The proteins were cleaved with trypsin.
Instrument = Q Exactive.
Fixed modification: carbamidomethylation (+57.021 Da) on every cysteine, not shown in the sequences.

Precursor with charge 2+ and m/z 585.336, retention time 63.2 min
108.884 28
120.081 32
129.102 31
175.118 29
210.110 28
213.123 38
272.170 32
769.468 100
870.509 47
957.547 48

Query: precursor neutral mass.
That works out to 1168.657 Da: (m/z − 1.00728) × 2.

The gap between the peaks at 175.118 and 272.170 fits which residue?
The spacing comes out at 97.052. That corresponds to proline (P), residue mass 97.053.

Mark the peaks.
175.118 y1 +R; 272.170 y2 +P; 769.468 y6; 870.509 y7 +T; 957.547 y8 +S; 213.123 b2 +(+42.01)-AV

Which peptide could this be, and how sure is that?
(+42.01)-AVSTGVK(+114.04)VPR
How sure: high